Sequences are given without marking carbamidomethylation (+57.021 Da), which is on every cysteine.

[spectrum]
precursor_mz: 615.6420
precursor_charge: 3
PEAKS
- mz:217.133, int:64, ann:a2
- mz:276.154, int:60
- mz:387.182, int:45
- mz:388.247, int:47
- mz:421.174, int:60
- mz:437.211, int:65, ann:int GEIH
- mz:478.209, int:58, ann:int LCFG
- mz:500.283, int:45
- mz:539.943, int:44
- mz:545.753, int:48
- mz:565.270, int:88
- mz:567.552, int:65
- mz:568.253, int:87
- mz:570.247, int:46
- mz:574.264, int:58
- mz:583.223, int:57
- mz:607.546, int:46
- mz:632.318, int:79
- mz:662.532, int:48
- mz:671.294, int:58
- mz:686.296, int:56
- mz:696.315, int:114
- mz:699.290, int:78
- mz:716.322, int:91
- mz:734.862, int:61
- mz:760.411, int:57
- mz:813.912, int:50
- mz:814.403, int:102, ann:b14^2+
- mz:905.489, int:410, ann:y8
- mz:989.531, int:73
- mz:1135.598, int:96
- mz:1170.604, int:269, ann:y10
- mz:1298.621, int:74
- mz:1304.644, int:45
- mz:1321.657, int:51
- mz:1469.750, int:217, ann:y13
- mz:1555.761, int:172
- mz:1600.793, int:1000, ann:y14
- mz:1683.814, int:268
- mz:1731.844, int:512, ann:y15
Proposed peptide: LMMGEIHQPLCFGLAK, 90%
Modified residues: only the fixed ones | Calculated mass: 1843.9147 Da | Bonds covered: 6 of 15 | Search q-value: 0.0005 | Taxon: Mus musculus | Order taken from the database: G4-I6, H7-Q8, P9-L14, A15-K16

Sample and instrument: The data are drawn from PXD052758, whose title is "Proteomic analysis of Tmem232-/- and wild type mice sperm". organism=Mus musculus. The sample: material: sperm from caudal epididymis; time: 8 weeks old; multiplexed genotypes: Tmem232 knockout and wild type. Enzymatic digestion was performed using trypsin. Analysis was carried out on timsTOF Pro. Peaks come from MaxQuant's processed lists, in which most multiply charged fragments are given as 1+.